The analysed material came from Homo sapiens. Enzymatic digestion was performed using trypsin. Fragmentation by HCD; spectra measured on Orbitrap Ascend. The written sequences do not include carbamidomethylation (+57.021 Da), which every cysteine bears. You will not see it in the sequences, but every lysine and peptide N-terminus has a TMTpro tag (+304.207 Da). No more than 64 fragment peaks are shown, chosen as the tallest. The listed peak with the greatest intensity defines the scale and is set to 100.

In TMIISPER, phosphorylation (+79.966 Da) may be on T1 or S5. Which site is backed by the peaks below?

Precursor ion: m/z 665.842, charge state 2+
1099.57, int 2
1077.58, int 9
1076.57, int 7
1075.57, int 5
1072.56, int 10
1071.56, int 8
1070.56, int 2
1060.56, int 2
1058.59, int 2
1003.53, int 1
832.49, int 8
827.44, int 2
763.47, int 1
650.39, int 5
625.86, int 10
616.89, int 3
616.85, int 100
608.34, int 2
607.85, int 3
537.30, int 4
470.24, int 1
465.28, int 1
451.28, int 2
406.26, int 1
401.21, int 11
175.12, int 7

The fragment evidence, b1 at 406.26, b2 at 537.30 and b3 at 650.39, agrees with S5 but not with T1. Answer: S5 (TMIIS[Phospho]PER).

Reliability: very strong
Annotated peaks: 175.12: y1, 401.21: y3, 406.26: b1, 470.24: y4-98, 537.30: b2, 616.85: p-98^2, 650.39: b3, 763.47: b4, 827.44: y7-98, 832.49: b5-98, 1058.59: b7-98